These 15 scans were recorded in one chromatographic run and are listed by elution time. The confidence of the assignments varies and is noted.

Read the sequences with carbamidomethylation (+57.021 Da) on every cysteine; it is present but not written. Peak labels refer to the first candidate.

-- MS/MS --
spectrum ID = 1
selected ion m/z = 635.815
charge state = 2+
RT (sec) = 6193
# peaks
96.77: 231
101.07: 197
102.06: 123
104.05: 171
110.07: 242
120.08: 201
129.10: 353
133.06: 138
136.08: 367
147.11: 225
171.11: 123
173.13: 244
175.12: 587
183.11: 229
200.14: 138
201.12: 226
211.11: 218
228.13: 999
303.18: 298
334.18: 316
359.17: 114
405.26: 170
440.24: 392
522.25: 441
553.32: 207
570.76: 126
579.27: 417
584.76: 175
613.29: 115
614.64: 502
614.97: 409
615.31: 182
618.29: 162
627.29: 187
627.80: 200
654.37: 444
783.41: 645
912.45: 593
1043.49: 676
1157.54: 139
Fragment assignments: {"y1": 175.12, "y2": 303.18, "y3": 440.24, "y4": 553.32, "y5": 654.37, "y6": 783.41, "y7": 912.45, "y8": 1043.49, "y8(2+)": 522.25, "y9": 1157.54, "y9(2+)": 579.27, "b2": 228.13, "b3": 359.17, "y9-17(2+)": 570.76, "b2-17": 211.11, "a2": 200.14, "prec-17(2+)": 627.29, "Imm-Q": 101.07, "Imm-E": 102.06, "Imm-M": 104.05, "Imm-H": 110.07, "prec-17(2+) iso1": 627.80}
Top hit: LNMEETLHQR (99%)
Share of listed intensity explained: 63%
Measured neutral mass: 1269.615 Da
Order not fixed by the main ion series: none

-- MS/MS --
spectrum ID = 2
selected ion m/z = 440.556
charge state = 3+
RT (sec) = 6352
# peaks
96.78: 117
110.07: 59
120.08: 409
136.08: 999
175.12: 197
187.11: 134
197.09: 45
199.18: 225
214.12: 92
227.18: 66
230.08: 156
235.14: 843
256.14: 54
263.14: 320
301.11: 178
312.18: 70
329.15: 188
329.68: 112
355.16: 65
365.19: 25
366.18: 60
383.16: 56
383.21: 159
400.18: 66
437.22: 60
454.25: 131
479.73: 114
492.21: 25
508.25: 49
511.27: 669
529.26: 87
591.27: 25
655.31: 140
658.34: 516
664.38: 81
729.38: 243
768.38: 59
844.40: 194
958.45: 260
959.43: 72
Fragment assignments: {"y1": 175.12, "y2": 312.18, "y3": 383.21, "y4": 454.25, "y5": 511.27, "y5(2+)": 256.14, "y6": 658.34, "y6(2+)": 329.68, "y7": 729.38, "y7(2+)": 365.19, "y8": 844.40, "y9": 958.45, "y9(2+)": 479.73, "y10(2+)": 529.26, "b2": 263.14, "b5": 591.27, "a2": 235.14, "VN internal": 214.12, "ND internal": 230.08, "NDA internal": 301.11, "VND internal": 329.15, "VNDA internal": 400.18, "YVND internal": 492.21, "Imm-H": 110.07, "Imm-F": 120.08, "Imm-Y": 136.08}
Top hit: VYVNDAFGAAHR (99%)
Share of listed intensity explained: 83%
Measured neutral mass: 1318.646 Da
Order not fixed by the main ion series: V1-Y2

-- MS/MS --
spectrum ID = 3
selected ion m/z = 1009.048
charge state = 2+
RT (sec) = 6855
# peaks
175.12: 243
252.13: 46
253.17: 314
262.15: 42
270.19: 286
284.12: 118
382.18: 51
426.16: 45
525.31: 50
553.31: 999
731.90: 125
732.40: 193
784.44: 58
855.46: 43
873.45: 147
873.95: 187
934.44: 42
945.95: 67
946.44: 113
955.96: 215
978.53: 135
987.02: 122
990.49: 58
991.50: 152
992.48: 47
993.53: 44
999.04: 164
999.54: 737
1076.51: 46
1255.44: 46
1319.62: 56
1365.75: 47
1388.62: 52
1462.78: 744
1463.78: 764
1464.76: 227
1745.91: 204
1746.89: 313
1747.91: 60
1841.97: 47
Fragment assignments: {"y1": 175.12, "y2": 262.15, "y14": 1462.78, "y14(2+)": 731.90, "y17": 1745.91, "y17(2+)": 873.45, "b2": 270.19, "b5": 553.31, "y3-17": 382.18, "b2-17": 253.17, "a5": 525.31, "prec-18(2+)": 999.04, "prec-17(2+)": 999.54, "PGE internal": 284.12, "y14(2+) iso1": 732.40, "y17(2+) iso1": 873.95, "y14 iso1": 1463.78}
Top hit: LRPGEPPSVSGGQQLLHSR picked at isotope +2 (60%)
Measured neutral mass: 2016.081 Da (M+2 peak)

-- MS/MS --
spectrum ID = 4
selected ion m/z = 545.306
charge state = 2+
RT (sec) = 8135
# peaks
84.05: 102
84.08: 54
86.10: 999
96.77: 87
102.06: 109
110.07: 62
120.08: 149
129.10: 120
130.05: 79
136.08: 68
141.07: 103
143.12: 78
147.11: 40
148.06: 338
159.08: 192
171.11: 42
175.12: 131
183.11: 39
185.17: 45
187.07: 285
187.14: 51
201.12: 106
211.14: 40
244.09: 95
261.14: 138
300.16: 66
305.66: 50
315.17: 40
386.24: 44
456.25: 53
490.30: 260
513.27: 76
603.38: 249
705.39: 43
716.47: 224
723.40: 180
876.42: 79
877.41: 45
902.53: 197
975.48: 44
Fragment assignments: {"y1": 175.12, "y4": 490.30, "y5": 603.38, "y6": 716.47, "y8": 902.53, "b2": 187.07, "b3": 244.09, "a2": 159.08, "GEL internal": 300.16, "Imm-E-18": 84.05, "Imm-L/I": 86.10, "Imm-E": 102.06}
Top hit: GEGELITLTR picked at isotope +1 (99%)
Share of listed intensity explained: 56%
Measured neutral mass: 1088.597 Da (M+1 peak)
Order not fixed by the main ion series: G1-E2, T7-T9

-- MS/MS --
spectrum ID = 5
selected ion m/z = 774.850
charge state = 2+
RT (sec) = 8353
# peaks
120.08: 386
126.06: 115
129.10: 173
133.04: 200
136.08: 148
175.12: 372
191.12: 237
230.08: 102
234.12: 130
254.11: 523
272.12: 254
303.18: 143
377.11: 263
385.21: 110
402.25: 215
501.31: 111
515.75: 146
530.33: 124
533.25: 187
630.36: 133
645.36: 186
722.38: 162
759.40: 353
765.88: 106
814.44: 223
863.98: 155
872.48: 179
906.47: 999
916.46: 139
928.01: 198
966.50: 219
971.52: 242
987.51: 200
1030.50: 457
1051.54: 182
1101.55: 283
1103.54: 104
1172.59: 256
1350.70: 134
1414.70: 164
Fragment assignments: {"y1": 175.12, "y2": 303.18, "y3": 402.25, "y6": 759.40, "y7": 872.48, "y8": 987.51, "y9": 1101.55, "y10": 1172.59, "b2": 230.08, "b3": 377.11}
Top hit: DNM[Oxidation]ANDIN[Deamidated]EIVQR (50%)
Measured neutral mass: 1547.685 Da

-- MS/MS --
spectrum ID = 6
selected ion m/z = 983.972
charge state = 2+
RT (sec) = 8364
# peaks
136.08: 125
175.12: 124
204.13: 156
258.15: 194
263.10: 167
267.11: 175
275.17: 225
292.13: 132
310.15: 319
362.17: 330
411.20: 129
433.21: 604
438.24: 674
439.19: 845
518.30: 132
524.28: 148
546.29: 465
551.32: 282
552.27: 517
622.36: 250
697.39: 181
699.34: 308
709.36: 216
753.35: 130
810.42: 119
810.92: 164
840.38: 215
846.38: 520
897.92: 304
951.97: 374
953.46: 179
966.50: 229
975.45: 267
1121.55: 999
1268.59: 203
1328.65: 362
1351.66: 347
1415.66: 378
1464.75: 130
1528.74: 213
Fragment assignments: nothing assigned
Top hit: no confident match
Measured neutral mass: 1965.929 Da

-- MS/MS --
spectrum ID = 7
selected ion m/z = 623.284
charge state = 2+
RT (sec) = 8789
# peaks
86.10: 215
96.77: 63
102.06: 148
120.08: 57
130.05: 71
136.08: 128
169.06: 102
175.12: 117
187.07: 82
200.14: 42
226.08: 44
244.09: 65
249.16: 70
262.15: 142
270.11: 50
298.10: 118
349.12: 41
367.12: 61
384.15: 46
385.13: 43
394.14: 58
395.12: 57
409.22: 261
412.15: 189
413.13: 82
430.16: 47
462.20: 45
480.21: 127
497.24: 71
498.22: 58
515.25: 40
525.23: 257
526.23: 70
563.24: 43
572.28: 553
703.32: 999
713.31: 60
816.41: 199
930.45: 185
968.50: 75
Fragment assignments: {"y1": 175.12, "y5": 703.32, "y6": 816.41, "y7": 930.45, "b2": 187.07, "b4": 430.16, "b2-18": 169.06, "b3-18": 298.10, "b4-18": 412.15, "b4-17": 413.13, "b5-18": 525.23, "a1": 102.06, "EN-18 internal": 226.08, "EN internal": 244.09, "Imm-L/I": 86.10, "Imm-F": 120.08, "Imm-Y": 136.08}
Top hit: EGENIM[Oxidation]YFAR (75%) / EGENLM[Oxidation]YFAR (25%)
Mass alone cannot separate the I and L versions.
Measured neutral mass: 1244.553 Da

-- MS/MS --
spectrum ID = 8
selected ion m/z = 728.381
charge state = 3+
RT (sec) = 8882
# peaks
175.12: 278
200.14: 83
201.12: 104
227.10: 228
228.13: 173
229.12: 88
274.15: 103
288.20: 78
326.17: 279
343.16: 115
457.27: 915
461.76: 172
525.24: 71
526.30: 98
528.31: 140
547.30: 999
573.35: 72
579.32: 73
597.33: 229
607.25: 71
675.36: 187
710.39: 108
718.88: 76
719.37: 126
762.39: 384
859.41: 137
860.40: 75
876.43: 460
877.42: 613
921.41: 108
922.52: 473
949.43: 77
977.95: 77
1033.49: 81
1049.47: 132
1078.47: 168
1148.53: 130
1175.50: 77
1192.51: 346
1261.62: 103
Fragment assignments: {"y1": 175.12, "y2": 288.20, "y8": 922.52, "y8(2+)": 461.76, "b5": 607.25, "b9": 921.41, "b10": 1049.47, "b10(2+)": 525.24, "b11": 1148.53, "b12": 1261.62}
Top hit: RGDYN[Deamidated]GGTVQVIPHITGEIR (80%)
Measured neutral mass: 2182.121 Da

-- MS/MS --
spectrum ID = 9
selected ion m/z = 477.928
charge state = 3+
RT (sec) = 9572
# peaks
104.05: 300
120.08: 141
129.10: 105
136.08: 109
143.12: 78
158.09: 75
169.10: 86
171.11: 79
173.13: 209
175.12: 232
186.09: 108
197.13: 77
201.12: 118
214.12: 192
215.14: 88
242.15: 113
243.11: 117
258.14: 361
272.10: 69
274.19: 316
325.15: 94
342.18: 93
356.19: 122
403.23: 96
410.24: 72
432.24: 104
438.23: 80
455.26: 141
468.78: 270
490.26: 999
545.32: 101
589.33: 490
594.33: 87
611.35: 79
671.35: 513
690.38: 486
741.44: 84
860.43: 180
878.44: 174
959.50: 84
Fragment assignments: {"y1": 175.12, "y2": 274.19, "y3": 403.23, "y4": 490.26, "y5": 589.33, "y6": 690.38, "y8": 878.44, "b2": 214.12, "b4": 342.18, "b5": 455.26, "b7": 611.35, "y1-17": 158.09, "y8-18": 860.43, "y9-18": 959.50, "b4-17": 325.15, "b5-17": 438.23, "b7-17": 594.33, "GI-28 internal": 143.12, "GI internal": 171.11, "TV-28 internal": 173.13, "NA internal": 186.09, "TV internal": 201.12, "AGI internal": 242.15, "NAG internal": 243.11, "NAGI internal": 356.19, "Imm-M": 104.05}
Top hit: VNAGIVGMTVSEVR (99%)
Share of listed intensity explained: 70%
Measured neutral mass: 1430.762 Da
Order not fixed by the main ion series: V1-N2, A3-G4

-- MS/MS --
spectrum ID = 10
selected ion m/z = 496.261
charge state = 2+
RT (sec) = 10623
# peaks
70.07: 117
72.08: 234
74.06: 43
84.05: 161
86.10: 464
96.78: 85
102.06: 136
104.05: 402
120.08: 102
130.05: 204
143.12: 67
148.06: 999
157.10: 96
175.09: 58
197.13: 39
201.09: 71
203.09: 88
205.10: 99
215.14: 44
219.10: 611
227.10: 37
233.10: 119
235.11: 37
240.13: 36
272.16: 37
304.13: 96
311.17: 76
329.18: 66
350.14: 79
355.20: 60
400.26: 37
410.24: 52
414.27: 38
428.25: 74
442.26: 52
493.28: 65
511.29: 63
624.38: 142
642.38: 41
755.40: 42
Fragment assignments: {"y1": 148.06, "y2": 219.10, "y3": 350.14, "b2": 157.10, "b5": 428.25, "b7": 642.38, "y1-18": 130.05, "y2-18": 201.09, "b5-18": 410.24, "b7-18": 624.38, "a5": 400.26, "MA-28 internal": 175.09, "LT-18 internal": 197.13, "MA internal": 203.09, "TM-28 internal": 205.10, "LT internal": 215.14, "TM internal": 233.10, "LSA internal": 272.16, "TMA internal": 304.13, "GLSA internal": 329.18, "Imm-V": 72.08, "Imm-T": 74.06, "Imm-E-18": 84.05, "Imm-L/I": 86.10, "Imm-E": 102.06, "Imm-M": 104.05}
Top hit: VGLSALTMAE (99%)
Share of listed intensity explained: 84%
Measured neutral mass: 990.507 Da
Order not fixed by the main ion series: V1-G2, L3-A5, L6-T7

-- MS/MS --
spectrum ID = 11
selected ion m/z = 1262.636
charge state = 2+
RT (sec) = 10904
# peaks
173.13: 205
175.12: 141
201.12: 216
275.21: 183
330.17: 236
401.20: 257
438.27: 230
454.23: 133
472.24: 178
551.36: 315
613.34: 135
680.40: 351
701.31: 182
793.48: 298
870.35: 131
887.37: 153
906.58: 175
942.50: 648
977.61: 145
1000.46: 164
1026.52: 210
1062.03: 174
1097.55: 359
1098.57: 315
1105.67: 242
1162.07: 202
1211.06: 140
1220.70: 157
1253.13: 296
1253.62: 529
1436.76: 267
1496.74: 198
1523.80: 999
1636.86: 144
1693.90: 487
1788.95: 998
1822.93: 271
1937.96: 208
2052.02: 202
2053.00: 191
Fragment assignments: {"y2": 275.21, "y3": 438.27, "y4": 551.36, "y5": 680.40, "y6": 793.48, "y8": 977.61, "y9": 1105.67, "y12": 1436.76, "y13": 1523.80, "y14": 1636.86, "y15": 1693.90, "y16": 1822.93, "y17": 1937.96, "y18": 2053.00, "y21(2+)": 1162.07, "b2": 201.12, "b7": 701.31, "b9": 887.37, "b10": 1000.46, "b5-17": 454.23, "b9-17": 870.35, "a2": 173.13, "prec-18(2+)": 1253.13, "prec-17(2+)": 1253.62}
Top hit: SIQAADDEGISSEDQALLELYKK picked at isotope +1 (95%)
Share of listed intensity explained: 59%
Measured neutral mass: 2523.257 Da (M+1 peak)
Order not fixed by the main ion series: S1-I2, Q3-A5, S12-D14, A16-L17

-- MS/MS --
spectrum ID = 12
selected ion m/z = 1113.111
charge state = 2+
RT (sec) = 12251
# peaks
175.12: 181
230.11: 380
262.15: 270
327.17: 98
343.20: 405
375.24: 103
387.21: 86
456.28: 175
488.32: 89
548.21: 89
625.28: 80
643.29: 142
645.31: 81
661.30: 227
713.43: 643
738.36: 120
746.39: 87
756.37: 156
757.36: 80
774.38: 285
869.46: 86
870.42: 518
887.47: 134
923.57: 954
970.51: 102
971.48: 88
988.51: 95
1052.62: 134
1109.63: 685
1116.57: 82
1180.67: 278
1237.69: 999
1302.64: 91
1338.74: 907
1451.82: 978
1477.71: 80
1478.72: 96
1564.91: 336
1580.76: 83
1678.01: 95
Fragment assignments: {"y1": 175.12, "y2": 262.15, "y3": 375.24, "y4": 488.32, "y6": 713.43, "y8": 923.57, "y9": 1052.62, "y10": 1109.63, "y11": 1180.67, "y12": 1237.69, "y13": 1338.74, "y14": 1451.82, "y15": 1564.91, "b5": 548.21, "b6": 661.30, "b7": 774.38, "b8": 887.47, "b9": 988.51, "b11": 1116.57, "b13": 1302.64, "b6-18": 643.29, "b7-18": 756.37, "b7-17": 757.36, "b8-18": 869.46, "b9-18": 970.51, "b9-17": 971.48, "a7": 746.39, "TQ internal": 230.11, "LTGA internal": 343.20, "CLI internal": 387.21}
Top hit: ASTQCLILTGAGEPLPQLISR (99%)
Share of listed intensity explained: 87%
Measured neutral mass: 2224.207 Da
Order not fixed by the main ion series: A1-C5, P14-L15, P16-Q17

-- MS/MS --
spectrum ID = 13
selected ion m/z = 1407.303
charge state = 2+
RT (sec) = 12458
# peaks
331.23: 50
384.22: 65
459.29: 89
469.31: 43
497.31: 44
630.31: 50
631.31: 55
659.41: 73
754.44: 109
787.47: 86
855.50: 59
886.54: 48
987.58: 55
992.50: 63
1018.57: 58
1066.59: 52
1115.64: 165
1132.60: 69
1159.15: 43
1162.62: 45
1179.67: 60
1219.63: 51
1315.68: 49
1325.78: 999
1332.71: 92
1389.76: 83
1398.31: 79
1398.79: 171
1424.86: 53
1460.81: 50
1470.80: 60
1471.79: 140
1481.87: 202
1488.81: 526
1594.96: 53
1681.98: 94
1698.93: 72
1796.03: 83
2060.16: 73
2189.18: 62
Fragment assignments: nothing assigned
Top hit: unassigned
Measured neutral mass: 2812.591 Da

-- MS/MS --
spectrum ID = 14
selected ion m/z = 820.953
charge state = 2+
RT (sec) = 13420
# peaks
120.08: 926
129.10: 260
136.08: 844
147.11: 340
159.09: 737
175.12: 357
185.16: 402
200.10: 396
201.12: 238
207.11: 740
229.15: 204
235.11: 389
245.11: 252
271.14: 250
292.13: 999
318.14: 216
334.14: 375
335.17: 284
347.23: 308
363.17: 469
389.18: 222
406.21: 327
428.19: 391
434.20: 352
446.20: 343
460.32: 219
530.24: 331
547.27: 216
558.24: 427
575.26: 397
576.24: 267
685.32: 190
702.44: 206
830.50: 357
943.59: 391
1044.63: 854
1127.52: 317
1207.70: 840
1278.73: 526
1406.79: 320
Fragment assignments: {"y1": 147.11, "y3": 347.23, "y4": 460.32, "y6": 702.44, "y7": 830.50, "y8": 943.59, "y9": 1044.63, "y10": 1207.70, "y11": 1278.73, "y13": 1406.79, "b2": 235.11, "b3": 292.13, "b4": 363.17, "b5": 434.20, "y1-18": 129.10, "y2-17": 229.15, "a2": 207.11, "a4": 335.17, "a5": 406.21, "GAA internal": 200.10, "TV internal": 201.12, "Imm-Y": 136.08}
Top hit: AYGAAYTLQELLTVK (99%)
Share of listed intensity explained: 60%
Measured neutral mass: 1639.891 Da
Order not fixed by the main ion series: A1-Y2, E10-L11, T13-V14

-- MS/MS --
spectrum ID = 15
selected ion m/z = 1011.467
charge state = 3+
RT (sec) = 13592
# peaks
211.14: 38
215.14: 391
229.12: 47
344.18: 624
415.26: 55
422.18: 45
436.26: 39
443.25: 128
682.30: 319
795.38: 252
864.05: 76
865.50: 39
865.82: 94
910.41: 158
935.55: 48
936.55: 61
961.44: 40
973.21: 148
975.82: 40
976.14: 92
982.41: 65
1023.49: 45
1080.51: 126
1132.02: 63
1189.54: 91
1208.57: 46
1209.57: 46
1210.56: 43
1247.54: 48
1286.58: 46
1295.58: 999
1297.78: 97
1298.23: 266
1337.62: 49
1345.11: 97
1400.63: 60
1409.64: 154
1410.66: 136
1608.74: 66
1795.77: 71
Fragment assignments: {"y3": 422.18, "y5": 682.30, "y6": 795.38, "y7": 910.41, "y8": 1023.49, "y9": 1080.51, "y10": 1208.57, "y11": 1337.62, "y14": 1608.74, "y19(2+)": 1132.02, "y20(2+)": 1189.54, "y22(2+)": 1295.58, "y23(2+)": 1345.11, "y24(2+)": 1409.64, "b2": 215.14, "b3": 344.18, "b4": 443.25, "y24-18(2+)": 1400.63, "a4": 415.26, "LP internal": 211.14, "EV internal": 229.12, "y10 iso1": 1209.57}
Top hit: TIEVPDDQYILDAAEEQGIDLPYSCR, carrying a sodium ion in place of a proton (+21.982 Da) at an undetermined site (90%)
Measured neutral mass: 3031.379 Da

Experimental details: Sample conditions: organism: Synechococcus; treatment: cyanophage infection. Digestion was done with trypsin. For these measurements the instrument was Q Exactive and fragmentation was done by HCD.